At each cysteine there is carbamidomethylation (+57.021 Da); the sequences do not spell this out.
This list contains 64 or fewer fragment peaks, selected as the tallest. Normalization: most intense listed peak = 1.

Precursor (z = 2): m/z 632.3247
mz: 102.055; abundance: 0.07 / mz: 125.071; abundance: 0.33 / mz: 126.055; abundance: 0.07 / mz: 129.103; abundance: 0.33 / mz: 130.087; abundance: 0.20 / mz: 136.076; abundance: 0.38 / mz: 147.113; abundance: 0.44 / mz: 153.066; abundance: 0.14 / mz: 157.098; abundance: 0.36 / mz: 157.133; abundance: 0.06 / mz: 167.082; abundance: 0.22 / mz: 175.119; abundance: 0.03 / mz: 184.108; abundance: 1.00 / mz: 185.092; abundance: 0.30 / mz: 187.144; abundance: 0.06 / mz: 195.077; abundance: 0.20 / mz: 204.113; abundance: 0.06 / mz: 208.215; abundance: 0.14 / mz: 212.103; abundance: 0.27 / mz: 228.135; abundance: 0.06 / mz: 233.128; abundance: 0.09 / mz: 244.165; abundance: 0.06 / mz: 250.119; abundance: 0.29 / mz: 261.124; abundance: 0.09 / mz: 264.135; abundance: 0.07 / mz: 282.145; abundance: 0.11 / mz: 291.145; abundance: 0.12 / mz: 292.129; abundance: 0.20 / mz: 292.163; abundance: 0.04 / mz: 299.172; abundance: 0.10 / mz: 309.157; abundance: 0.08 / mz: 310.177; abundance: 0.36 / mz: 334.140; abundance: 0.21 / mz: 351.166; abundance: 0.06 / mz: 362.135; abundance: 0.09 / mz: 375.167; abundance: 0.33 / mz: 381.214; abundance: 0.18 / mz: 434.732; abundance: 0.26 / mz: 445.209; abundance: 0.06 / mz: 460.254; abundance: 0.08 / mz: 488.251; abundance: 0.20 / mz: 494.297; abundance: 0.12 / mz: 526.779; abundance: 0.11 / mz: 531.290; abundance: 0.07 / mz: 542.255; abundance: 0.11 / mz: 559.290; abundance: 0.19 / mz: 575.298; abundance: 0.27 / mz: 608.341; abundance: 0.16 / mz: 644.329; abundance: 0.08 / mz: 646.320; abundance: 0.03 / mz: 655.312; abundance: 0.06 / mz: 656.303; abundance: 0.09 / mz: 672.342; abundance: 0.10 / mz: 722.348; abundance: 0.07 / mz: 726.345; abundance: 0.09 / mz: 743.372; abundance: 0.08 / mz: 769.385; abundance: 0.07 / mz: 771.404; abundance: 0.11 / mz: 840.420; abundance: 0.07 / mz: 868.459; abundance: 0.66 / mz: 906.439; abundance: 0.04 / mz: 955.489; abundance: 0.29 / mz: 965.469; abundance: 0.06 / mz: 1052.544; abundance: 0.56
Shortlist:
- NPPSPYNLAYK - 0.99
Chemical formula: C59H86N14O17
Theoretical neutral mass: 1262.6295 Da
Precursor error: +4.2 ppm
Cleavages seen: 10 of 10
Protein: Renin receptor (ATP6AP2, A0ABI7VWA1)
Annotated peaks:
a2: 184.108
y7: 868.459
y9: 1052.544
y1: 147.113
imm. Y: 136.076
y2: 310.177
int(PS-CO): 157.098
y1-H2O: 129.103
int(PYN): 375.167
int(PS): 185.092
y8: 955.489
y10²⁺: 575.298
b2: 212.103
y7²⁺: 434.732
int(PS-H2O): 167.082
b2-NH3: 195.077
int(PYNL): 488.251
y1-NH3: 130.087
b3-NH3: 292.129
int(PYNLA): 559.290
y3: 381.214
y5: 608.341
b3-H2O: 291.145
y4: 494.297
y6: 771.404
y9²⁺: 526.779
int(PPS): 282.145
int(NLA): 299.172
int(PY): 261.124
int(PY-CO): 233.128
b6: 656.303
b3: 309.157
int(PYNLAY): 722.348
int(PPS-H2O): 264.135
int(PSPY): 445.209
int(NL): 228.135
y2-H2O: 292.163

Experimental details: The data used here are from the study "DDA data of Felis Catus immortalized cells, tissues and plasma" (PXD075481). Material from Felis catus was analysed. The digestion used trypsin. The measurements used Q Exactive HF as the mass spectrometer and HCD for fragmentation.